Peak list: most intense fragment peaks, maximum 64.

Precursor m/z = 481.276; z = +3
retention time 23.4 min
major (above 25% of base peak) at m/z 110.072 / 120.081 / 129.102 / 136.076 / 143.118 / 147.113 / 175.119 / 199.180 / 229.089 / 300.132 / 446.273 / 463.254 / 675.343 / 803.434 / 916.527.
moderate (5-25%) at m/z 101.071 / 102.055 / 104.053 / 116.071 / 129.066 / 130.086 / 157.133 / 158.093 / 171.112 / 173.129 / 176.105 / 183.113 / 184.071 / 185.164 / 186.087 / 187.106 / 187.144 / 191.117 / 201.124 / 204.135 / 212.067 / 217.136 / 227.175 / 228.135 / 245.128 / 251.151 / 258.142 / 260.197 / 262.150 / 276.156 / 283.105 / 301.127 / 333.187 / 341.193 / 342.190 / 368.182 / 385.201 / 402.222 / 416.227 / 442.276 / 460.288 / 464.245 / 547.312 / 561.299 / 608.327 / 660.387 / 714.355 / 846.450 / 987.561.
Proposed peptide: LINNAIKNDLASR
Probability: 99%
Other possibilities: none close
Modifications: none
Calculated monoisotopic mass: 1440.8049 Da
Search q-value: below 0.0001
Observed mass: 1440.806 Da
Assignments: 158.093 (y1-NH3), 175.119 (y1), 199.180 (a2), 227.175 (b2), 245.128 (y2-NH3), 262.150 (y2), 300.132 (NNA internal), 333.187 (y3), 402.222 (y7²⁺), 446.273 (y4), 561.299 (y5), 608.327 (y11²⁺), 675.343 (y6), 803.434 (y7), 916.527 (y8), 987.561 (y9)

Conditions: Sample species: Mus musculus. Conditions of this sample: strain: C57BL/6J; material: retina; extract: global proteome (no glycan enrichment). Peptides were produced with trypsin as the protease. Acquisition: HCD on LTQ Orbitrap Velos.